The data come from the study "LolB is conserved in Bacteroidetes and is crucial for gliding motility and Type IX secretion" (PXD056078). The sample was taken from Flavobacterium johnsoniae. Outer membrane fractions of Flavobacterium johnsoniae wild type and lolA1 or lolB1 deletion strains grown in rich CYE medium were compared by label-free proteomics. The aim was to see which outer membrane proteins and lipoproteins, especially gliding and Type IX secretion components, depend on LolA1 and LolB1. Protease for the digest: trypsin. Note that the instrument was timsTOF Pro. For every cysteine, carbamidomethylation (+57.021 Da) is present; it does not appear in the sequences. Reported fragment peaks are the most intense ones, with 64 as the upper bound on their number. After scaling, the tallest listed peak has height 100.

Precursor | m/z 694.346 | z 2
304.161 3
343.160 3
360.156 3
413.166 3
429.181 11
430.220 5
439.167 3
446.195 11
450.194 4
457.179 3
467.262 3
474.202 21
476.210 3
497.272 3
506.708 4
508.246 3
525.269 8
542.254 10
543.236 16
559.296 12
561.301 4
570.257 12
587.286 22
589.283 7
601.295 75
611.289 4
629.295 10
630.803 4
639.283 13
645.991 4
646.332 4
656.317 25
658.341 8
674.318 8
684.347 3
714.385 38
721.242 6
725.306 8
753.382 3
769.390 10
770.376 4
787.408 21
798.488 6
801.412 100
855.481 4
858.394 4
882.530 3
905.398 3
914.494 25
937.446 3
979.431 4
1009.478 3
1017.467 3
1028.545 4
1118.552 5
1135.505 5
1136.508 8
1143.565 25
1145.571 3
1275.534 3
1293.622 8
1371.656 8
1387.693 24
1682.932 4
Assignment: LMDNLSLPAEER
Match confidence: 99%
Mods: none
Share of listed intensity explained: 60%
Bonds covered: 7 of 11
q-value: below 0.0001
Order not shown by the fragments: L1-M2, P8-E10, E11-R12
Identified fragments:
y2	304.161
int DNL	343.160
b3	360.156
b4-NH3	457.179
b4	474.202
b5-NH3	570.257
b5	587.286
y5	601.295
y11-NH3^2	629.295
b6	674.318
y6	714.385
b7-H2O	769.390
b7-NH3	770.376
b7	787.408
y7	801.412
y8	914.494
y9	1028.545
y10	1143.565
p	1387.693